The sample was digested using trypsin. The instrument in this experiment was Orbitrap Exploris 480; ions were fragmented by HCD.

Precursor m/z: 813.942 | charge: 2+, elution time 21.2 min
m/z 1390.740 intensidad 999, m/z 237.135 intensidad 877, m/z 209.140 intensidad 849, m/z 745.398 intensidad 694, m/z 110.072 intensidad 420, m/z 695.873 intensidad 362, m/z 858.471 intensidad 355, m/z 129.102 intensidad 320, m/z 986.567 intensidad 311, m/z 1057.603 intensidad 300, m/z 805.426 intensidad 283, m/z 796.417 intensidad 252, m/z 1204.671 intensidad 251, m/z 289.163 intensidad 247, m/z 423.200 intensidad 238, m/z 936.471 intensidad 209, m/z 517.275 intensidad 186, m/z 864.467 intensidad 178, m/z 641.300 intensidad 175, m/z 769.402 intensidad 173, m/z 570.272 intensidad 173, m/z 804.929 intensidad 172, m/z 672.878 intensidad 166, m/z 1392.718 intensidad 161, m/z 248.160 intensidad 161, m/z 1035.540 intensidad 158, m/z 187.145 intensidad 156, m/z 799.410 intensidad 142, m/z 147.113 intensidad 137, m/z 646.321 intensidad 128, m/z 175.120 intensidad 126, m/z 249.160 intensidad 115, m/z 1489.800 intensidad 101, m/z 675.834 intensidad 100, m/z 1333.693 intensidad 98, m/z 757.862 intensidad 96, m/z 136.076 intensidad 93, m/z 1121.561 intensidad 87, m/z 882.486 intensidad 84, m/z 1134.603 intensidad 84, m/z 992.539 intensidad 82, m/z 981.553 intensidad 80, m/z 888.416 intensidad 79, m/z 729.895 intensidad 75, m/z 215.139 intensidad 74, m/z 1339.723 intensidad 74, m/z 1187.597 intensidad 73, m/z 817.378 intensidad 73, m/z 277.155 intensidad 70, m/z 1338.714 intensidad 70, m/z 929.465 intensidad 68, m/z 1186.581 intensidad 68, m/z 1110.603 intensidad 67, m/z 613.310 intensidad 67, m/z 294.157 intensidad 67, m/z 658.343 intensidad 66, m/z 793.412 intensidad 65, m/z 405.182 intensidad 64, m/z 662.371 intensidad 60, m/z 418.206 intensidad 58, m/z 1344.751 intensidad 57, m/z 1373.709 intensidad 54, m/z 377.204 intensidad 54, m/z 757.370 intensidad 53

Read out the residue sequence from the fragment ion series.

Precursor: m/z 813.942; charge: 2+; neutral mass: 1625.869 Da.

Stepping through the y ions from the C-terminus, beginning from water plus a proton (19.018):
y1 175.120: +156.102 = R
y2 289.163: +114.043 = N
y3 418.206: +129.043 = E
y4 517.275: +99.069 = V
y5 646.321: +129.046 = E
y7 858.471: +212.150 = maybe L/I + V; order not shown
y8 986.567: +128.096 = K
y9 1057.603: +71.036 = A
y10 1204.671: +147.068 = F
y 1390.740: +186.069 = maybe W, or A + D, or E + G; order not shown
y 1489.800: +99.060 = V
Difference between MH+ and the last y ion: 137.08 = H

From the N-terminus, the b series, with one proton (1.007) as its origin:
b2 237.135: +236.128 = maybe H + V; order not shown
b3 294.157: +57.022 = G
b4 423.200: +129.043 = E
b5 570.272: +147.072 = F
b6 641.300: +71.028 = A
b7 769.402: +128.102 = K
b8 882.486: +113.084 = L/I
b9 981.553: +99.067 = V
b10 1110.603: +129.050 = E
b12 1338.714: +228.111 = maybe D + L/I, or E + V, or M + P; order not shown
Last b ion to whole peptide (MH+, less water): 270.15 = maybe N + R; order not shown

The matching peptide is HVGEFAKIVEVENR; 1625.853 Da is its calculated mass. The masses do not tell L from I, so that choice is not read from the ladders.

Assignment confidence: fairly high
Fragment assignments:
| m/z | ion |
|---|---|
| 175.120 | y1 |
| 289.163 | y2 |
| 418.206 | y3 |
| 517.275 | y4 |
| 646.321 | y5 |
| 858.471 | y7 |
| 986.567 | y8 |
| 1057.603 | y9 |
| 1204.671 | y10 |
| 1390.740 | y12 |
| 695.873 | y12(2+) |
| 1489.800 | y13 |
| 237.135 | b2 |
| 294.157 | b3 |
| 423.200 | b4 |
| 570.272 | b5 |
| 641.300 | b6 |
| 769.402 | b7 |
| 882.486 | b8 |
| 981.553 | b9 |
| 1110.603 | b10 |
| 1338.714 | b12 |
| 1373.709 | y12-17 |
| 864.467 | b8-18 |
| 209.140 | a2 |
| 613.310 | a6 |
| 804.929 | prec-18(2+) |
| 805.426 | prec-17(2+) |
| 110.072 | immonium H |
| 1339.723 | b12+i |